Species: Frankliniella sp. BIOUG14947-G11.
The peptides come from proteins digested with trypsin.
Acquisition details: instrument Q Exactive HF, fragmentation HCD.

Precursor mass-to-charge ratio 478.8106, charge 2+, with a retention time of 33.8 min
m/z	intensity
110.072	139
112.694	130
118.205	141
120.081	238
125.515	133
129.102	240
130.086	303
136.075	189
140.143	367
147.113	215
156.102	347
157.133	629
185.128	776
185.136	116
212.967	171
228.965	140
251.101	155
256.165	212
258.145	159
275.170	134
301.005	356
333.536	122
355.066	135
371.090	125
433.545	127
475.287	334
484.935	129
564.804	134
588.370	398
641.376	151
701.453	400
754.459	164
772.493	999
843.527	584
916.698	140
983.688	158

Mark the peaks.
y1 +K	147.113
y2 +Q	275.170
y3 +K(lac)	475.287
y4 +L	588.370
y5 +L	701.453
y6 +A	772.493
y7 +A	843.527
b2 +IA	185.128
b3 +A	256.165
y1-H2O	129.102
y1-NH3	130.086
y2-NH3	258.145
a2	157.133

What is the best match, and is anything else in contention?
#1 IAALLK(lac)QK, high, 90%

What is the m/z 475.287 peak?
The identity of the m/z 475.287 peak is y3: the last 3 residues (KQK), charge 1+.

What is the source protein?
Uncharacterized protein LOC113211095 (LOC113211095, A0A6J1SW93, Frankliniella occidentalis), residues 94 to 101 (not unique: other genes encoding it, 2).

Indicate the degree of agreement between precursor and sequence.
Compared with the calculated m/z (478.8106), the error amounts to 0.0 ppm.

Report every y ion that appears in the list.
y1, y2, y3, y4, y5, y6 and y7.